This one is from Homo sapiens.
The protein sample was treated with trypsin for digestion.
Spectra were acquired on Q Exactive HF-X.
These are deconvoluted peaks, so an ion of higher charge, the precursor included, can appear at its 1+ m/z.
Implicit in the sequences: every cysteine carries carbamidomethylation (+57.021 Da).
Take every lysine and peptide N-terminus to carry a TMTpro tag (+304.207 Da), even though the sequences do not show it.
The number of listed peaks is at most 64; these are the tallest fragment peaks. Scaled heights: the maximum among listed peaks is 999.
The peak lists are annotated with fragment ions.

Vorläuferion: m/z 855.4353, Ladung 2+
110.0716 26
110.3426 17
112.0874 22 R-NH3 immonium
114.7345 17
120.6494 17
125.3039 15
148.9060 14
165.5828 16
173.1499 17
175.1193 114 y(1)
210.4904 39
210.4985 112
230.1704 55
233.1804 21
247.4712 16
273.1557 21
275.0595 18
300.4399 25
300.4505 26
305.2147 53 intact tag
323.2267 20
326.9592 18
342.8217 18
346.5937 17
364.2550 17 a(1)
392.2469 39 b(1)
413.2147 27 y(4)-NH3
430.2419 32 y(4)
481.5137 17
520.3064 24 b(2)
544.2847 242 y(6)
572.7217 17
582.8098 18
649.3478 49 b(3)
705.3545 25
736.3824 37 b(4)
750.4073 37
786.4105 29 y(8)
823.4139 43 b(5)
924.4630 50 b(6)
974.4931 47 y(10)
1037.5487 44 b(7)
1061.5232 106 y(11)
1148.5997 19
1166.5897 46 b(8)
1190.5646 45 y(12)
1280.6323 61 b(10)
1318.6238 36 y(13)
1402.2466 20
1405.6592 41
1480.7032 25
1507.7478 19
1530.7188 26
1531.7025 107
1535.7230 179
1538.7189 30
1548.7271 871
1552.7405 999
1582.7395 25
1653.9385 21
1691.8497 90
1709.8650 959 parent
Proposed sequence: SQESSTLEGGPSAR [99%]
Modifications: only the fixed ones
Intensity explained: 40%
Bonds covered: 10 of 13
Precursor neutral mass: 1708.856 Da